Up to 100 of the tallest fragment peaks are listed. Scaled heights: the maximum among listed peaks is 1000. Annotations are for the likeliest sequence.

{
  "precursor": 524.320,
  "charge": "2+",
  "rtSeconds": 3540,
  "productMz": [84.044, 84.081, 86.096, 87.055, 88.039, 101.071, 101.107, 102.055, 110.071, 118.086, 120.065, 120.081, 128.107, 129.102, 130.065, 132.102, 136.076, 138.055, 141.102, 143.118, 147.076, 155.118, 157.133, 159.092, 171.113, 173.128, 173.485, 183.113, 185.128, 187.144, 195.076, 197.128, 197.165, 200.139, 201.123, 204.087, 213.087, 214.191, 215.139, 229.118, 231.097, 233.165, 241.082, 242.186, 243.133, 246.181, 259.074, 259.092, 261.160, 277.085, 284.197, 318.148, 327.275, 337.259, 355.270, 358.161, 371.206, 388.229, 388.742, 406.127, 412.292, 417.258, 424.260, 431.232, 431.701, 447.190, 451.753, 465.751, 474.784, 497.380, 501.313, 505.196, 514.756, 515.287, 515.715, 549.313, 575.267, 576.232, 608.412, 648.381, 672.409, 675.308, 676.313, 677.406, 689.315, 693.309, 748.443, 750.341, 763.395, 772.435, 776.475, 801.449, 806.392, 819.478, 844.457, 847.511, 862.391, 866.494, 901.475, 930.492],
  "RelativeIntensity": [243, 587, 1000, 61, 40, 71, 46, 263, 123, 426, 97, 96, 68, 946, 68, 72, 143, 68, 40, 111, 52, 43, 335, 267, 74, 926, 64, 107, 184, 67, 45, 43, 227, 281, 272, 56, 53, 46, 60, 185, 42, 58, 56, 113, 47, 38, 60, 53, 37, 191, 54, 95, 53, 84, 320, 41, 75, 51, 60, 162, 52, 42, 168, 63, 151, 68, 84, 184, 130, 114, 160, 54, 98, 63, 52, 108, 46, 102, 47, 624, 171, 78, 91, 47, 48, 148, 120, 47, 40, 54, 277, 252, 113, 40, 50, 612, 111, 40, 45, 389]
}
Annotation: y1 +V (118.086); y3 +RN (388.229); y4 +L (501.313); y5 +F (648.381); y6 +K (776.475); y6 2+ (388.742); y7 +A (847.511); y7 2+ (424.260); b2 +SI (201.123); y3-NH3 (371.206); b2-H2O (183.113); a2 (173.128); int(FLR) (417.258); imm. K-NH3 (84.081); imm. L/I (86.096); imm. N (87.055); imm. K (101.107); imm. F (120.081)
Top hit: SIAKFLRNV
Estimated probability: 0.99
Next best: none close
PTMs: none
Share of listed intensity explained: 38%
Bond coverage: 6 of 8
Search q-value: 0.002
Taxon: Homo sapiens
Precursor neutral mass: 1046.625 Da
Residues whose order the peaks leave open: S1-I2, R7-N8
Looks chimeric with: KIIGIM[+15.9949]EEV (2+, m/z 524.29): b2 (242.186); b3 (355.270); b4 (412.292); b6 (672.409); y6 (693.309); b7 (801.449); y7 (806.392); b8 (930.492)

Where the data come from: The sample material stems from Homo sapiens. Sample details: run type: fraction series; strain: SK-N-MC expressing HLA-A*02:01; material: cells; health: Ewing sarcoma; treatment: interferon gamma; dose: 100 IU/mL; time: 24 h; extract: HLA class I peptides (bb7.2 immunoprecipitation); fraction: 5. The analysis was done without digesting the sample with a protease. The peptide ions were fragmented by HCD; the mass spectrometer was Orbitrap Fusion.